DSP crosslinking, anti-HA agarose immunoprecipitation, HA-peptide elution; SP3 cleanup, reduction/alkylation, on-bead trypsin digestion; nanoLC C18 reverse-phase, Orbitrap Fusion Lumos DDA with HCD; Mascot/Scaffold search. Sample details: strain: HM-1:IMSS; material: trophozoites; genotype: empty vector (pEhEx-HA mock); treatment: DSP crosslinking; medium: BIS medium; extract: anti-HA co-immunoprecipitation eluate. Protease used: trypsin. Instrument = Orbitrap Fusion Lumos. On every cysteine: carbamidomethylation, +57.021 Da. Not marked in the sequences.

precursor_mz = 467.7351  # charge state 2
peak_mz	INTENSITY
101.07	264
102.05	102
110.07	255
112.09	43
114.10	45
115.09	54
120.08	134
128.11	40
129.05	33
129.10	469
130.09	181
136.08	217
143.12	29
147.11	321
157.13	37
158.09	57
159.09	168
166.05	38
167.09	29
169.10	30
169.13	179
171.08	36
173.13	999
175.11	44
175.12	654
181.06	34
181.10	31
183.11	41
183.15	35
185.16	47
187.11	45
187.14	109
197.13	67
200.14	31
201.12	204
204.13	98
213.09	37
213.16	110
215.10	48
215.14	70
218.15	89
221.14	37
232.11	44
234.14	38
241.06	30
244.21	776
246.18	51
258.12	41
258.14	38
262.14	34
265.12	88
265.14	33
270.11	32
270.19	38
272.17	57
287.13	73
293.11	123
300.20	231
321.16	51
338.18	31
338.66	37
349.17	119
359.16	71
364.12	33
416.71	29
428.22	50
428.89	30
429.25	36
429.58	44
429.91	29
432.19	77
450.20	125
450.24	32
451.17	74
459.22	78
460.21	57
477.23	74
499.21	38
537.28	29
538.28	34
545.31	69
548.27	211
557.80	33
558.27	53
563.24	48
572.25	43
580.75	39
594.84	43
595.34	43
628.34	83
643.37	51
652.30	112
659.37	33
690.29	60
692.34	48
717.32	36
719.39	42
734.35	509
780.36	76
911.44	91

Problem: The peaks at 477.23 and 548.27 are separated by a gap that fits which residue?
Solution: The step is 71.04; alanine (A) has residue mass 71.04 and matches it.

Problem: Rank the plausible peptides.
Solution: {"TVWAQSDK": "high"}

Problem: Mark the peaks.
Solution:
101.07  Imm-Q
129.10  y1-H2O
130.09  y1-NH3
147.11  y1
159.09  Imm-W
173.13  a2
183.11  b2-H2O
201.12  b2
262.14  y2
287.13  internal-AQS
349.17  y3
359.16  y6-NH3++
459.22  precursor-NH3++
460.21  y4-NH3
477.23  y4
548.27  y5
717.32  y6-NH3
734.35  y6

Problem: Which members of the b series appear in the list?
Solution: b2.

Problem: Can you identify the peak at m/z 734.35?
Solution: m/z 734.35 is identified as y6, representing the last 6 residues (WAQSDK), charge 1+.